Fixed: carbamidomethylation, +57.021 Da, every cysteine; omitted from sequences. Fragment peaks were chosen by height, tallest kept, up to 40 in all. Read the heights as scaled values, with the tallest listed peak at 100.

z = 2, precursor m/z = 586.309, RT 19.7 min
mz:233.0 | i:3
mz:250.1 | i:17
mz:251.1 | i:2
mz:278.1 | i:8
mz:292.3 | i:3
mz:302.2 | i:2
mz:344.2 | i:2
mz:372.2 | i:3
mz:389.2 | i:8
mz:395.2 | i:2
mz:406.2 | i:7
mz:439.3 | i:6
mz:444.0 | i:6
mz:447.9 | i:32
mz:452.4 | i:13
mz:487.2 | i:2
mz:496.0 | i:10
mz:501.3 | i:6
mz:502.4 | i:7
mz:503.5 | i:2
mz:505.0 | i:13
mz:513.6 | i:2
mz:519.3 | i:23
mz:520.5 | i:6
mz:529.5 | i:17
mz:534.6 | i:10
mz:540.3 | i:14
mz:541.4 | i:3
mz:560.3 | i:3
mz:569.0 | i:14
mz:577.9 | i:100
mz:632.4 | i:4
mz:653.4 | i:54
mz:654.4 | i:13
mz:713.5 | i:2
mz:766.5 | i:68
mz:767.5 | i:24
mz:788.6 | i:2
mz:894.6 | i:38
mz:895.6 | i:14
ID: NYKIIRDSY
Confidence: confident, 99%
Modified residues: none
Molecular formula: C53H82N14O16
Theoretical neutral mass: 1170.6033 Da
Share of listed intensity explained: 69%
Bond coverage: 8 of 8
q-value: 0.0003
Protein: Uncharacterized protein YkvS (ykvS, O31684)
Protein positions: 53-61
Taxon: Bacillus subtilis
Ions assigned: a2 250.1, b2 278.1, b3-NH3 389.2, b3 406.2, y7++ 447.9, b7++ 452.4, b8++ 496.0, b4-H2O 501.3, b4-NH3 502.4, b4-NH3 isotope 503.5, b4 519.3, b4 isotope 520.5, y8++ 529.5, y4 540.3, y4 isotope 541.4, b5 632.4, y5 653.4, y5 isotope 654.4, y6 766.5, y6 isotope 767.5, b6 788.6, y7 894.6, y7 isotope 895.6

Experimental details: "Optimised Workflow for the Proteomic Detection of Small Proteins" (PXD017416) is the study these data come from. The analysed material came from Bacillus subtilis subsp. subtilis str. 168. Experimental condition: strain: 168 trp+; material: cells (intracellular proteins); extract: Arg-C digest; method: LTQ Orbitrap Elite, CID. Fragmentation was carried out by CID. Low-resolution MS/MS; allow 0.5 m/z on fragment masses.